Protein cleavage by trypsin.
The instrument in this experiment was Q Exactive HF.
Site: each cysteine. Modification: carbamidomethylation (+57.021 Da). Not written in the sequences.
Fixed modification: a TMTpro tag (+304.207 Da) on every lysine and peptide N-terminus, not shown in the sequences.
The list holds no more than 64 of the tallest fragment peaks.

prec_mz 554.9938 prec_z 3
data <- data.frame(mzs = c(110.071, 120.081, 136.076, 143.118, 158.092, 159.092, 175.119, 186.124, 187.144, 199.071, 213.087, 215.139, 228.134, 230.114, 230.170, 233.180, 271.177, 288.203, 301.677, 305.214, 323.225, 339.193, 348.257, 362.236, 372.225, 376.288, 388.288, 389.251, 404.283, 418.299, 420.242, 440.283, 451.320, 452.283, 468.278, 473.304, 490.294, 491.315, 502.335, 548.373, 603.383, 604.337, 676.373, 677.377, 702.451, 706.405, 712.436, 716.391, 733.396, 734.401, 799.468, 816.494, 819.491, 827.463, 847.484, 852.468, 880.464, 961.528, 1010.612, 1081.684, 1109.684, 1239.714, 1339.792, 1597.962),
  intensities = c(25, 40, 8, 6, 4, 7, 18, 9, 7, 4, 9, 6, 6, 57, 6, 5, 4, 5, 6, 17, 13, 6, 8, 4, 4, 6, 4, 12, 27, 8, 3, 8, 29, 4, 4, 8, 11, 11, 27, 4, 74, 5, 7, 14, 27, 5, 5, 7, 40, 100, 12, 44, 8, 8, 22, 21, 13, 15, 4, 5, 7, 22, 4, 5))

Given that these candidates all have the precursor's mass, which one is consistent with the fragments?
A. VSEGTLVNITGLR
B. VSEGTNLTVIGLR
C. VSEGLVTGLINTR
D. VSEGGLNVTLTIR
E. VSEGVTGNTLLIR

Choose D, VSEGGLNVTLTIR. Compare the matched b and y ions: 5 for A, 5 for B, 4 for C, 13 for D and 5 for E.

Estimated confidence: very high, 99%
Peak assignments: 158.092 y1-NH3; 175.119 y1; 186.124 y3-H2O^2+; 187.144 int TL-CO; 215.139 int TL; 228.134 int LN; 271.177 y2-NH3; 288.203 y2; 305.214 tag ion; 372.225 y3-NH3; 376.288 a1; 389.251 y3; 404.283 b1; 473.304 b2-H2O; 491.315 b2; 502.335 y4; 603.383 y5; 677.377 b4; 702.451 y6; 706.405 a5; 716.391 b5-H2O; 734.401 b5; 799.468 y7-NH3; 816.494 y7; 819.491 a6; 847.484 b6; 961.528 b7